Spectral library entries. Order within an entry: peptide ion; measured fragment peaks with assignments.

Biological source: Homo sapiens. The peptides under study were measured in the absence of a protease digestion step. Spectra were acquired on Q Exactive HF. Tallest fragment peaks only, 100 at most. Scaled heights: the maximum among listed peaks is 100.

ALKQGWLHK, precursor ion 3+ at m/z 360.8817
129.103 (100) (y1-H2O)
859.492 (77)
896.513 (47) (y7)
751.392 (46) (y6-NH3)
157.134 (40) (a2)
923.491 (39)
284.173 (39) (y2)
768.418 (38) (y6)
110.072 (36) (imm. H)
623.426 (34)
640.359 (34) (y5)
235.120 (31)
147.113 (28) (y1)
712.424 (25)
251.151 (24)
130.087 (23) (y1-NH3)
266.162 (20) (y2-H2O)
776.422 (19)
397.258 (19) (y3)
120.081 (19)
750.407 (15)
348.204 (15)
461.289 (15)
516.243 (12)
720.479 (12)
159.092 (11) (imm. W)
260.198 (10)
486.367 (10)
765.476 (10)
1009.597 (10) (y8)
364.236 (9)
628.416 (9)
861.475 (9)
223.156 (9)
733.381 (9)
166.062 (9)
906.603 (9)
242.187 (9)
156.077 (8)
613.348 (7)
656.390 (7)
605.285 (7)
373.283 (7)
372.168 (7) (int(QGW))
999.552 (7)
740.423 (6)
370.246 (6) (int(LKQ))
439.755 (6)
440.248 (6) (y7-NH3(2+))
585.353 (6)
433.294 (6)
577.290 (6)
622.312 (6)
500.264 (6) (int(KQGW))
821.513 (6)
500.357 (6)
730.438 (5)
240.135 (5)
130.066 (5)
234.125 (5)
583.337 (5) (y4)
159.077 (5)
177.103 (5)
185.129 (5) (b2)
392.231 (5)
472.268 (5)
622.348 (5)
175.120 (5)
623.296 (5)
477.320 (5)
434.216 (4)
346.225 (4)
207.125 (4)
227.176 (4)
261.156 (4)
494.253 (4) (int(GWLH))
269.162 (4)
225.135 (4)
141.066 (4)
231.125 (4)
399.272 (4)
479.313 (4)
455.241 (4)
871.493 (4)
379.246 (3) (y3-H2O)
344.174 (3)
257.162 (3)
239.151 (3)
512.263 (3)
199.181 (3)
722.413 (3)
244.109 (3)
483.237 (3)
596.321 (3)
285.157 (3)
178.153 (3)
430.267 (3)
225.161 (3)
494.267 (3)
222.125 (3)
Probability: 0.99

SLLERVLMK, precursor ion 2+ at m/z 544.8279
1088.652 (100) (precursor)
888.536 (14) (y7)
942.547 (10) (b8)
811.506 (9) (b7)
173.129 (5) (a2)
682.318 (4)
775.452 (4) (y6)
698.422 (3) (b6)
887.505 (3)
829.386 (3)
129.103 (3) (y1-H2O)
278.154 (3) (y2)
147.113 (3) (y1)
201.124 (3) (b2)
783.511 (3) (a7)
958.429 (3)
1001.620 (2) (y8)
914.552 (2) (a8)
756.407 (2)
243.135 (1)
960.557 (1)
646.408 (1) (y5)
823.505 (1)
120.081 (1)
130.087 (1) (y1-NH3)
Probability: 0.99

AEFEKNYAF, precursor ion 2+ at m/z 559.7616
918.439 (100) (y7)
166.087 (95) (y1)
882.403 (87) (b7)
854.407 (78) (a7)
201.088 (74) (b2)
173.093 (73) (a2)
120.081 (70) (imm. F)
753.360 (63) (y6-H2O)
129.103 (49)
719.339 (48) (b6)
136.076 (46) (imm. Y)
953.440 (45) (b8)
682.322 (32)
642.327 (32) (y5)
771.370 (31) (y6)
725.364 (29)
774.364 (22)
477.247 (21) (int(KNYA))
237.124 (20) (y2)
654.328 (18)
155.082 (16)
519.258 (14) (int(FEKN))
925.444 (14) (a8)
736.333 (14)
348.157 (12) (b3)
178.154 (12)
605.290 (12) (b5)
102.055 (12) (imm. E)
646.305 (11)
865.382 (11) (b7-NH3)
477.200 (10) (b4)
553.231 (9)
701.328 (9) (b6-H2O)
1415.666 (9)
901.414 (9) (y7-NH3)
278.115 (8) (int(NY))
344.183 (8)
864.392 (8) (b7-H2O)
837.383 (8)
249.124 (8)
1529.591 (7)
936.419 (7) (b8-NH3)
213.088 (7)
1575.913 (6)
349.152 (6) (int(NYA))
159.092 (5)
110.072 (5)
880.423 (5)
259.093 (5)
240.135 (5)
847.367 (5)
773.361 (5)
793.355 (5)
541.100 (5)
432.225 (5)
405.215 (4) (int(FEK))
327.667 (4)
645.301 (4)
708.337 (4)
857.478 (4)
535.254 (4) (int(EKNY))
790.376 (4)
589.265 (4)
619.111 (4)
663.761 (4)
226.119 (4)
588.280 (4)
986.445 (3)
611.660 (3)
900.430 (3) (y7-H2O)
738.680 (3)
623.350 (3)
665.295 (3)
534.559 (3)
768.802 (3)
132.102 (3)
460.223 (3)
501.247 (3)
250.120 (3) (int(NY-CO))
537.855 (3)
836.396 (3)
235.108 (3) (int(YA))
243.135 (3)
226.156 (3)
878.010 (3)
227.104 (3)
199.181 (3)
182.082 (3)
510.206 (3)
777.323 (3)
428.209 (3)
101.071 (3)
502.232 (3)
433.222 (3)
908.420 (3)
372.189 (3) (int(EKN))
801.297 (2)
127.087 (2)
378.216 (2)
824.401 (2)
Probability: 0.99

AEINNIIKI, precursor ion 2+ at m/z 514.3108
827.538 (100) (y7)
714.454 (54) (y6)
260.198 (43) (y2)
201.088 (43) (b2)
173.093 (42) (a2)
129.103 (40)
342.178 (21) (int(INN))
455.263 (21) (int(INNI))
655.344 (17) (b6)
373.282 (14) (y3)
600.410 (13) (y5)
956.580 (12) (y8)
638.317 (10) (b6-NH3)
542.259 (8) (b5)
568.347 (8)
242.187 (7) (y2-H2O)
155.082 (7)
768.428 (6) (b7)
525.232 (6) (b5-NH3)
228.135 (6) (int(IN))
627.348 (6) (a6)
938.569 (5) (y8-H2O)
229.094 (5) (int(NN))
812.418 (5)
132.102 (5) (y1)
102.055 (5) (imm. E)
610.321 (5)
427.268 (5)
751.401 (4) (b7-NH3)
566.295 (4)
314.172 (4) (b3)
486.367 (4) (y4)
243.171 (4) (y2-NH3)
725.422 (4)
697.426 (4) (y6-NH3)
189.088 (4)
438.236 (4)
621.289 (3)
341.219 (3) (int(NII))
551.321 (3)
178.151 (3)
120.081 (3)
810.509 (3) (y7-NH3)
584.307 (3)
723.406 (3)
410.242 (3)
110.072 (3)
838.491 (3)
681.323 (3)
136.076 (2)
497.237 (2)
696.443 (2)
1027.450 (2)
200.140 (2) (int(IN-CO))
697.390 (2)
147.113 (2)
428.215 (2) (b4)
967.552 (2)
217.083 (2)
215.140 (2)
540.352 (2)
1527.755 (2)
527.279 (2)
809.528 (2)
263.140 (2)
913.361 (2)
453.211 (1)
197.129 (1)
143.118 (1)
314.183 (1)
567.279 (1)
568.239 (1)
680.365 (1)
226.156 (1)
508.206 (1)
561.308 (1)
679.381 (1)
896.515 (1) (b8)
526.302 (1)
740.433 (1) (a7)
189.124 (1)
665.403 (1)
Probability: 0.99